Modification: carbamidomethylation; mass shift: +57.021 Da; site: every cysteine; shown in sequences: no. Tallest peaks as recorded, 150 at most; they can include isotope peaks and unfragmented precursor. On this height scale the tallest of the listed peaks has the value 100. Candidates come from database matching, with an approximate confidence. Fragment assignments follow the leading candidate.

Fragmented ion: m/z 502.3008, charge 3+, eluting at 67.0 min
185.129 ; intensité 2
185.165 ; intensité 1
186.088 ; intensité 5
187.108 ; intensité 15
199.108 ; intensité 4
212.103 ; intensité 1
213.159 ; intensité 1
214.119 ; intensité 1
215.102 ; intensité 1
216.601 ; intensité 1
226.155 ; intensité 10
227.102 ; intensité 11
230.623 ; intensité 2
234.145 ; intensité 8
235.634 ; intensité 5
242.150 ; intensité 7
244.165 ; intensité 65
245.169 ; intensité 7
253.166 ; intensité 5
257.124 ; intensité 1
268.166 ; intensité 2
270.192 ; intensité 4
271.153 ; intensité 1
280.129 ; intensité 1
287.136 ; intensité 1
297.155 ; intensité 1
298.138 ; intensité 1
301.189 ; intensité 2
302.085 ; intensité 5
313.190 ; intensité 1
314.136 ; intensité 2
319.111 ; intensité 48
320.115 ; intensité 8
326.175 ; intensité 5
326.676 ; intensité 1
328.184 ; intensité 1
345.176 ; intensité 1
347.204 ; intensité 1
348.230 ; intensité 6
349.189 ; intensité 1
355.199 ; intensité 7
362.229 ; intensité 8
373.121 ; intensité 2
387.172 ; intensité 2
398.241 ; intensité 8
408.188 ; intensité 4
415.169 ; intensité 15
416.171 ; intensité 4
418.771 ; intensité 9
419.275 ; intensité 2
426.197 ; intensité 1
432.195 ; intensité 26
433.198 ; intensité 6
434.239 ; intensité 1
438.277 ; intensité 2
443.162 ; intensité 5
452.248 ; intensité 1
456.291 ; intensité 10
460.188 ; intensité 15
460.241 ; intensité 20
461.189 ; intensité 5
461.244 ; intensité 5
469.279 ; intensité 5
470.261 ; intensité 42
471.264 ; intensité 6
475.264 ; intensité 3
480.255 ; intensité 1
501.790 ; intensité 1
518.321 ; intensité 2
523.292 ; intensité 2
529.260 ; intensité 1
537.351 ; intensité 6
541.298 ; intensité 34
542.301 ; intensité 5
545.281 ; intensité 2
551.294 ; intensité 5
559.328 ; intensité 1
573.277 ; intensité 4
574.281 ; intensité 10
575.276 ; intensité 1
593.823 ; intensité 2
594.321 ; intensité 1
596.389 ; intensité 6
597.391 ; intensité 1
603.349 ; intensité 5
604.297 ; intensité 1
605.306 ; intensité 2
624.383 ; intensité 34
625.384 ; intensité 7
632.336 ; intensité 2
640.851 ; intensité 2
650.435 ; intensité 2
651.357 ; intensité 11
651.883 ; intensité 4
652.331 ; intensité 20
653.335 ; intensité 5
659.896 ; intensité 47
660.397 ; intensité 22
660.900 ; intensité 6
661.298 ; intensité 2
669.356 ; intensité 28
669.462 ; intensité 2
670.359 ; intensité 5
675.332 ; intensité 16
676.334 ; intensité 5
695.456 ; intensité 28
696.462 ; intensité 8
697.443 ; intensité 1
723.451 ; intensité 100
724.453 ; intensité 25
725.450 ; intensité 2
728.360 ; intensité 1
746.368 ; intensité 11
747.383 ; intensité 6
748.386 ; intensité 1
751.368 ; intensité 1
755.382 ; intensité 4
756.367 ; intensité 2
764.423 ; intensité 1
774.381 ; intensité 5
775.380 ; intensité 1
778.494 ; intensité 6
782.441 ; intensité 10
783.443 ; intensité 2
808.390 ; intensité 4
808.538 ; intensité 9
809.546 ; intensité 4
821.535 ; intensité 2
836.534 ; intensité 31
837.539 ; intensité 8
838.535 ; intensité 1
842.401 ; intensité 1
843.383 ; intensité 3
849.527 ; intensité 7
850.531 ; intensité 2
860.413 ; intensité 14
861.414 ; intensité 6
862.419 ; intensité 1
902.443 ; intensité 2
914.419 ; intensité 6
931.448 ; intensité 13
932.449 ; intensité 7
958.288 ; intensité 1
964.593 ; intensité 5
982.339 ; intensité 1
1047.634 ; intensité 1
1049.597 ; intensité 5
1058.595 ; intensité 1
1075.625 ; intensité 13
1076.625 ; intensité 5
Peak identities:
* 244.165 = y2 +PK
* 470.261 = y4 +PQ[Deamidated]
* 235.634 = y4 2+
* 541.298 = y5 +A
* 271.153 = y5 2+
* 669.356 = y6 +Q
* 782.441 = y7 +L
* 1049.597 = y10 +PAV
* 603.349 = y11 2+ +R
* 659.896 = y12 2+ +L
* 187.108 = b2 +SV
* 456.291 = b4 +LR
* 624.383 = b6 +PA
* 723.451 = b7 +V
* 362.229 = b7 2+
* 836.534 = b8 +L
* 418.771 = b8 2+
* 964.593 = b9 +Q
* 518.321 = b10 2+ +A
* 226.155 = y2-H2O
* 355.199 = y3-H2O
* 452.248 = y4-H2O
* 652.331 = y6-NH3
* 596.389 = a6
* 695.456 = a7
* 808.538 = a8
* 185.165 = internal VL-CO
* 199.108 = internal PQ[Deamidated]-CO
* 213.159 = internal VL
* 227.102 = internal PQ[Deamidated]
* 242.150 = internal LQ
* 268.166 = internal PAV
* 270.192 = internal LR
* 297.155 = internal QAP
* 298.138 = internal APQ[Deamidated]
* 426.197 = internal QAPQ[Deamidated]
* 245.169 = y2 isotope
* 419.275 = b8 2+ isotope
* 471.264 = y4 isotope
* 542.301 = y5 isotope
* 597.391 = a6 isotope
* 625.384 = b6 isotope
* 653.335 = y6-NH3 isotope
* 660.397 = y12 2+ isotope
* 660.900 = y12 2+ 2nd isotope
* 670.359 = y6 isotope
* 696.462 = a7 isotope
* 724.453 = b7 isotope
* 725.450 = b7 2nd isotope
* 783.443 = y7 isotope
* 809.546 = a8 isotope
* 837.539 = b8 isotope
* 838.535 = b8 2nd isotope
Leading candidate: SVLRPAVLQAPQ[Deamidated]PK
Reliability: confident, 99%
Mods: deamidation on Q12
Monoisotopic mass: 1503.8773 Da
Taxon: Homo sapiens
Residues the ladder does not order: S1-V2, P5-A6, P11-Q12, P13-K14

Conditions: Biological source: Homo sapiens. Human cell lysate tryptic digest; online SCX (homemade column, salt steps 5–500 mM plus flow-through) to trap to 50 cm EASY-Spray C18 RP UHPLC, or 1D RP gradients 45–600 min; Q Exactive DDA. Recorded for this sample: run type: fraction series; material: cell lysate tryptic digest; method: 2D SCX-RP UHPLC-MS/MS, long gradients; fraction: SCX 100 mM salt step. Proteolysis was carried out with trypsin. The fragmentation method was HCD.